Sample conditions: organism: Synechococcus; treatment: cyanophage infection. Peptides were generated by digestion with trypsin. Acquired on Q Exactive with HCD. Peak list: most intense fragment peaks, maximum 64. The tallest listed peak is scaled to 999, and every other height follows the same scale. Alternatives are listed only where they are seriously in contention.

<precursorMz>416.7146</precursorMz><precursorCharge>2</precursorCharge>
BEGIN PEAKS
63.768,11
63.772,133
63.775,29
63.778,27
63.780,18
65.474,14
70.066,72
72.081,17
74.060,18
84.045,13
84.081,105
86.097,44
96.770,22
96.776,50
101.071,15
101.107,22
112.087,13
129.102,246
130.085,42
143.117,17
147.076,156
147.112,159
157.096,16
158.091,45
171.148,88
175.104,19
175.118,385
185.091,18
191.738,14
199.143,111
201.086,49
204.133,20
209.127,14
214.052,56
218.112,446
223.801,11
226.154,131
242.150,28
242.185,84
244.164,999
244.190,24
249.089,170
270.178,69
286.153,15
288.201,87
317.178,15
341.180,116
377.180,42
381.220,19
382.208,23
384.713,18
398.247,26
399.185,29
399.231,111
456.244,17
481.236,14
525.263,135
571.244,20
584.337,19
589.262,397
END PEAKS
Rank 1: TM[Oxidation]KPDPK [98%]
PTMs: oxidation on M2
Molecular formula: C35H61N9O12S
Monoisotopic mass: 831.4160 Da
Precursor error: -1.7 ppm
Cleavages seen: 4 of 6
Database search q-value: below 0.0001
Order not shown by the fragments: T1-M2, P4-D5
Annotation: 70.066 is imm. P, 74.060 is a1, 84.081 is imm. K-NH3, 101.107 is imm. K, 129.102 is y1-H2O, 130.085 is y1-NH3, 147.112 is y1, 185.091 is b2-CH4SO, 226.154 is y2-H2O, 244.164 is y2, 249.089 is b2, 341.180 is y3-H2O, 377.180 is b3, 384.713 is p-CH4SO 2+, 456.244 is y4, 525.263 is b5-CH4SO, 584.337 is y5, 589.262 is b5